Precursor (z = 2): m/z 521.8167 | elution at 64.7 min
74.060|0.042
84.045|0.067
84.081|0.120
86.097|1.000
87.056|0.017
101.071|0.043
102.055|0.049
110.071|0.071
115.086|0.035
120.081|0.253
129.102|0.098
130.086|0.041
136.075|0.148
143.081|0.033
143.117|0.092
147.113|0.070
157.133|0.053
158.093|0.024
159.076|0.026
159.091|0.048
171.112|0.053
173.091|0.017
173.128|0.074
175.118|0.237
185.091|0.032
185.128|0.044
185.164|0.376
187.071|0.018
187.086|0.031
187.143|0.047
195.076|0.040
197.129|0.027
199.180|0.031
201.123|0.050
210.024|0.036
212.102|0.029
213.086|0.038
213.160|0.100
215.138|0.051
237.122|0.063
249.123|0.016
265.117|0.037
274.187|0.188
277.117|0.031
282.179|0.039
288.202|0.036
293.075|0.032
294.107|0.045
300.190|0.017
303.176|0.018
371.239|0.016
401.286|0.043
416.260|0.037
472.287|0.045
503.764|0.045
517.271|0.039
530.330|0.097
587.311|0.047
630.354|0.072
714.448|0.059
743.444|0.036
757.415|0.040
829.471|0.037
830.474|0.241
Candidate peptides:
- LVSILQDVR 99%
Modified residues: none; Formula: C46H83N13O14; Monoisotopic mass: 1041.6182 Da; Intensity explained: 52%; Bond coverage: 6 of 8; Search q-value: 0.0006; Protein: alanine--tRNA ligase (PANT1444_LOCUS16739, A0A7S0HVX7); Location: 50-58; Neutral mass: 1041.619 Da; Stretches of unproven order: L1-V2, Q6-D7
What each peak is:
| m/z | ion |
|---|---|
| 175.118 | y1 |
| 274.187 | y2 |
| 517.271 | y4 |
| 630.354 | y5 |
| 743.444 | y6 |
| 830.474 | y7 |
| 213.160 | b2 |
| 300.190 | b3 |
| 158.093 | y1-NH3 |
| 282.179 | b3-H2O |
| 185.164 | a2 |
| 173.128 | int. SI-CO |
| 201.123 | int. SI |
| 84.045 | imm Q-NH3 |
| 86.097 | imm L/I |
| 101.071 | imm Q |
Apparently also in the isolation window: NPDALELLR [z=2] - b2 212.102, y2 288.202, y3 401.286, y4 530.330, y6 714.448, y7 829.471

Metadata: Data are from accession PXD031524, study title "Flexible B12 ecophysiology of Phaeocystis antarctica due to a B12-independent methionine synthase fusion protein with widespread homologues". The sample was taken from Phaeocystis antarctica. Peptides were produced with trypsin as the protease. Analysis was carried out on Q Exactive.